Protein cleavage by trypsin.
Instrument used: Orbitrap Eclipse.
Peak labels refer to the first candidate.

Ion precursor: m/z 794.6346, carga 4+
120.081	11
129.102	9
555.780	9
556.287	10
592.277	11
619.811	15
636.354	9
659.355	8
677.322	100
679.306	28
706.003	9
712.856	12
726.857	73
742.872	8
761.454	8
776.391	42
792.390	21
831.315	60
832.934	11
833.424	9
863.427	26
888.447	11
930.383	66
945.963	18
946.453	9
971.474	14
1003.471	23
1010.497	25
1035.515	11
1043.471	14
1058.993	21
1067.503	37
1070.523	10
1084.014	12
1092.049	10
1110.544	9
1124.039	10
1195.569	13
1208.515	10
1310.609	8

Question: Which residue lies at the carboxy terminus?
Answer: Lysine, K.

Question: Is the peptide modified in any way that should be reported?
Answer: Yes, as follows: carbamidomethylation on C9.

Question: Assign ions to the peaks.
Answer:
immonium F 120.081
y1-H2O 129.102
b10++ 555.780
y5 592.277
b11++ 619.811
b6 636.354
b12++ 677.322
y6 679.306
b13++ 726.857
b14++ 776.391
y7 792.390
b15++ 832.934
y8 863.427
y9 1010.497
b10 1110.544
y11 1195.569
y12 1310.609

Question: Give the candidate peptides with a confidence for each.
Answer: {"RALTGHSQC(cam)VQDVVINSDGQFALSGSWDK": "firm"}